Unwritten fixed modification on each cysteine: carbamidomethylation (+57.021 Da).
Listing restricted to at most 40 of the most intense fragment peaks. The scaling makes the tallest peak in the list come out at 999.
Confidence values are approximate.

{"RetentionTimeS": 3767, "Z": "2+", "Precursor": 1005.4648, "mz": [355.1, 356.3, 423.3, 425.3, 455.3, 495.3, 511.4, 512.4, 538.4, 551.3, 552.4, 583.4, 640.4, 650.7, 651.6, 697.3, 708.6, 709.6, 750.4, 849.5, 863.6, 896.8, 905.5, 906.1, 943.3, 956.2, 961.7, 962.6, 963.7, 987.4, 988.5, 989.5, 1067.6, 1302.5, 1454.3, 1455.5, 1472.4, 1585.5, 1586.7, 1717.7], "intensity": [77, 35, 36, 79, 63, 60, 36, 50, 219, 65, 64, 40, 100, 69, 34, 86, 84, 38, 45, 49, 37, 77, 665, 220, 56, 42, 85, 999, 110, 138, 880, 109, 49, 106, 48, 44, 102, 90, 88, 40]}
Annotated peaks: y3 +MIR(+6.02) (425.3) | y4 +I (538.4) | y6 +GI (708.6) | y9 +DED (1067.6) | y15²⁺ (905.5) | y16²⁺ +T (956.2) | b8 (943.3) | b11 +DED (1302.5) | b13 +GI (1472.4) | b14 +I (1585.5) | y6+i (709.6) | b14+i (1586.7)
Top candidate: VTPEEEEEDEDGIIMIR(+6.02) (99%)
PTMs: a heavy SILAC label on R17 | Elemental formula: C77[13C]6H134N20O35S | Monoisotopic mass: 2008.9242 Da | Mass error: -4.6 ppm | Intensity explained: 30% | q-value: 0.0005 | Protein's organism: Mus musculus

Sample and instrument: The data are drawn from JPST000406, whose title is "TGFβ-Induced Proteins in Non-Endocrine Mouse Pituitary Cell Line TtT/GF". Organism: Mus musculus. Recorded for this sample: strain: TtT/GF; material: cultured cells; silac mix: vehicle (light) and TGFβ (heavy); fraction: fraction 18. The protein sample was treated with trypsin for digestion. The instrument was LTQ Orbitrap. Fragment masses are of low resolution, good to about 0.5 m/z.